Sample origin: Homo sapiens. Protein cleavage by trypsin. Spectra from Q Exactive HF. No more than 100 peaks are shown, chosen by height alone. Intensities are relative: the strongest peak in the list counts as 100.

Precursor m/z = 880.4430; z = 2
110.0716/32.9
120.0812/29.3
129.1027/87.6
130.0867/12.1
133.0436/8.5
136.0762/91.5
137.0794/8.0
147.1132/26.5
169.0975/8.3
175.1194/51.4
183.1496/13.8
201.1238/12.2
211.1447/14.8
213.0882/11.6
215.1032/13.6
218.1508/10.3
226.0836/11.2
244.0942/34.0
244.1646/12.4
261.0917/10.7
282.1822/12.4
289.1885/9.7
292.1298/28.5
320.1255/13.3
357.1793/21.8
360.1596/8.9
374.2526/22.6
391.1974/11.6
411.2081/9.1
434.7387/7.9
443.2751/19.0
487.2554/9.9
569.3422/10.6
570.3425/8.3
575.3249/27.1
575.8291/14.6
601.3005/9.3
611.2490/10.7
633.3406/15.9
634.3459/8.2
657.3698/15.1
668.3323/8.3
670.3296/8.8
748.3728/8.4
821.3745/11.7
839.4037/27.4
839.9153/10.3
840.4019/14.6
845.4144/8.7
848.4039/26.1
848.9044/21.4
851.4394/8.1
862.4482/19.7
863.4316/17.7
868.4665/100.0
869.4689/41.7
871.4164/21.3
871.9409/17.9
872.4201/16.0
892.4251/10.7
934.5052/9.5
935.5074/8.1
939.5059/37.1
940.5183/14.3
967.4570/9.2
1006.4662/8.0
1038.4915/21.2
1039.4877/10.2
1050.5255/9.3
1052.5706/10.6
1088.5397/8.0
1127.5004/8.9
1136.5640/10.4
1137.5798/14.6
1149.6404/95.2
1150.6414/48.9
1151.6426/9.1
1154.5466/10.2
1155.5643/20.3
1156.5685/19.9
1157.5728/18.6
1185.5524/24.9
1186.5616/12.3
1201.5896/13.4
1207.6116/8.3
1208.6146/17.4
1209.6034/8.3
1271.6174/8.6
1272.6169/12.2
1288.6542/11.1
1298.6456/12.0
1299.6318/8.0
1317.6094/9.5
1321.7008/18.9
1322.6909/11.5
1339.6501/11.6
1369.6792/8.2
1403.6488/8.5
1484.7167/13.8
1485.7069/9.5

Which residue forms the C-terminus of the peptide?
Lysine [K].

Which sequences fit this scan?
- KFN(deam)ALFAQGNYSEAAK - good, 90%

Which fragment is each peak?
imm F 120.0812
y1-H2O 129.1027
y1-NH3 130.0867
imm Y 136.0762
imm Y iso1 137.0794
y1 147.1132
y2-NH3 201.1238
y2 218.1508
y3 289.1885
b3 391.1974
y5-H2O 487.2554
b5 575.3249
y6 668.3323
y8-H2O 821.3745
y8 839.4037
y8 iso1 840.4019
p-H2O++ 871.4164
p-NH3++ 871.9409
y9 967.4570
y10 1038.4915
y10 iso1 1039.4877
y11 1185.5524
y11 iso1 1186.5616
y12 1298.6456
y13 1369.6792
y14 1484.7167